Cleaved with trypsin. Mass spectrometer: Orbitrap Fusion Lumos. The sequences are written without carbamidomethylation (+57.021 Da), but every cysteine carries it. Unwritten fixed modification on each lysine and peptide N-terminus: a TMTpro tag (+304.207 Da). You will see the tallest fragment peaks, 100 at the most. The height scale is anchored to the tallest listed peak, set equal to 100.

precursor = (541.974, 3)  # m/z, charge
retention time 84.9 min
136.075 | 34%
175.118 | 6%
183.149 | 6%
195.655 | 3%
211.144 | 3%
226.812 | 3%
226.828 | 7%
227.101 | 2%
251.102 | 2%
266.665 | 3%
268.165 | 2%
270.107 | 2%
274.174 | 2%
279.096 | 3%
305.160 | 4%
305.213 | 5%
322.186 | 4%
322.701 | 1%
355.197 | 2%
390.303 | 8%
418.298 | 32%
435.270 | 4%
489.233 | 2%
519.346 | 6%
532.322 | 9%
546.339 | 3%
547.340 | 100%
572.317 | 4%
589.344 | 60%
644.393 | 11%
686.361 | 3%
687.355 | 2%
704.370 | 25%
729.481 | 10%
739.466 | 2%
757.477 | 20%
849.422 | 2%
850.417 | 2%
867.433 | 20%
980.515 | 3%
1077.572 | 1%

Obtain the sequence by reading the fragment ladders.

For the precursor at m/z 541.974 in charge state 3+, the neutral mass is 1622.900 Da.

Beginning at water plus a proton (19.018), read the y ions from the C-terminus:
y1 175.118: +156.100 = R
y2 322.186: +147.068 = F
y3 435.270: +113.084 = L/I
y4 532.322: +97.052 = P
y5 589.344: +57.022 = G
y6 704.370: +115.026 = D
y7 867.433: +163.063 = Y
y8 980.515: +113.082 = L/I
y9 1077.572: +97.057 = P
What remains between the final y ion and the whole peptide (MH+)? 546.34 = perhaps E + L/I, after taking off the terminal +304.21 (order unknown)

b-ion ladder, read starting at the N-terminus, from a single proton (1.007):
b1 418.298: +417.291 = L/I with the terminal +304.21
b2 547.340: +129.042 = E
b3 644.393: +97.053 = P
b4 757.477: +113.084 = L/I

The peptide IEPLYDGPLFR is the match, with a theoretical mass of 1622.899 Da. Caveat: nothing in these steps tells L from I.

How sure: high
Assigned peaks: {"immonium Y": 136.08, "y1": 175.12, "int(PL-CO)": 183.15, "int(PL)": 211.14, "int(EP)": 227.10, "int(YD-CO)": 251.10, "y4²⁺": 266.67, "int(GPL)": 268.17, "int(DGP)": 270.11, "int(YD)": 279.10, "y2-NH3": 305.16, "cleaved tag": 305.21, "y2": 322.19, "a1": 390.30, "b1": 418.30, "y3": 435.27, "int(PLYD)": 489.23, "a2": 519.35, "y4": 532.32, "b2": 547.34, "y5-NH3": 572.32, "y5": 589.34, "b3": 644.39, "y6-H2O": 686.36, "y6": 704.37, "a4": 729.48, "b4-H2O": 739.47, "b4": 757.48, "y7-H2O": 849.42, "y7": 867.43, "y8": 980.52, "y9": 1077.57}